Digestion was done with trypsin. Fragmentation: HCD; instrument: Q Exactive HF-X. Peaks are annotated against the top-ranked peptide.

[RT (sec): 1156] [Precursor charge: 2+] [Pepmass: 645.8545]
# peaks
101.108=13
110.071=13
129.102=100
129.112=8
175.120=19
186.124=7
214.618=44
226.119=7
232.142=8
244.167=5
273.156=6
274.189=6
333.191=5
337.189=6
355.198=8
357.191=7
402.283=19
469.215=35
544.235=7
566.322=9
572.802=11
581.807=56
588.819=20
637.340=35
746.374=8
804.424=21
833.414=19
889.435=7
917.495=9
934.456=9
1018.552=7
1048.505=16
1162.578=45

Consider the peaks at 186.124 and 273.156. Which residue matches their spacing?
Measured gap 87.032 versus residue mass 87.032: a match to serine (S).

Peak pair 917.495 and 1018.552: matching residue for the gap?
Observed 101.057, residue mass 101.048, matched to threonine (T).

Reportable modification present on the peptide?
No reportable modification.

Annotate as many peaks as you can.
{"402.283": "y3 +VRK", "804.424": "y7", "917.495": "y8 +L", "1018.552": "y9 +T", "581.807": "y11²⁺ +GS", "186.124": "b2 +KG", "273.156": "b3 +S", "889.435": "b9", "572.802": "b11²⁺ +VR", "129.102": "y1-H2O", "101.108": "a1", "637.340": "prec-NH3²⁺", "129.112": "immonium R"}

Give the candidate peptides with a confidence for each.
KGSTLEGSEVRK, 0.99

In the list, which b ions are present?
b2, b3, b9 and b11.